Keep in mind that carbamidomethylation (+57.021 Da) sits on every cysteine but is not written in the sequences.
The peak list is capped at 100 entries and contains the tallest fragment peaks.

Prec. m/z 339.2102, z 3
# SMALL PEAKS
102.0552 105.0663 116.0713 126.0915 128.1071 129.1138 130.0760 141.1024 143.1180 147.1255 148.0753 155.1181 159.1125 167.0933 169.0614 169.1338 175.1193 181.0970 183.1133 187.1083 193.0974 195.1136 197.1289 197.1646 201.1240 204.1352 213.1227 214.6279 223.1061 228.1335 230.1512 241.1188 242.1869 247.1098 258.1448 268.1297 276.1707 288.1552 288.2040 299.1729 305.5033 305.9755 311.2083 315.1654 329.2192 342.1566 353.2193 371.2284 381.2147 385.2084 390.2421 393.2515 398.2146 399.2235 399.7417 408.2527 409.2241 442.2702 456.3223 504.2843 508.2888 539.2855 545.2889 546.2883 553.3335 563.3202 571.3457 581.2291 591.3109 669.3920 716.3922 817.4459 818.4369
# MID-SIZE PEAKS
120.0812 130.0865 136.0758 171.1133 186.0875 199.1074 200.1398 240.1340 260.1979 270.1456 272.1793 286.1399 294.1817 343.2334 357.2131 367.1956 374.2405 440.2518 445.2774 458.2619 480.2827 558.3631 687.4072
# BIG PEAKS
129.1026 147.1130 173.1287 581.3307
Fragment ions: {"y1 +K": 147.1130, "y2 +I": 260.1979, "y3 +N": 374.2405, "y4 +A": 445.2774, "y5 +I": 558.3631, "y6 +E": 687.4072, "y7++ +K": 408.2527, "b2 +SI": 201.1240, "b3 +K": 329.2192, "b4 +E": 458.2619, "b5 +I": 571.3457, "y1-H2O": 129.1026, "y1-NH3": 130.0865, "y2-H2O": 242.1869, "y3-NH3": 357.2131, "y4-NH3++": 214.6279, "y6-H2O": 669.3920, "y7-NH3++": 399.7417, "b2-H2O": 183.1133, "b3-H2O": 311.2083, "b4-H2O": 440.2518, "b5-H2O": 553.3335, "a2": 173.1287, "internal IAN": 299.1729, "internal IKE-H2O": 353.2193, "internal IKE": 371.2284, "internal KEIA": 442.2702, "immonium E": 102.0552}
Proposed peptides:
- SIKEIANIK	99%
Modified residues: none | Calculated mass: 1014.6073 Da | Intensity explained: 51% | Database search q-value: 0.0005 | Species: Clostridioides difficile

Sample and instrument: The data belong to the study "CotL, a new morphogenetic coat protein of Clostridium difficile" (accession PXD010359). The sample was sourced from Clostridioides difficile 630. Experimental condition: strain: 630; material: spores; extract: total spore proteins, urea 8 M. The peptides result from digestion with trypsin. MS instrument: Q Exactive HF | fragmentation: HCD.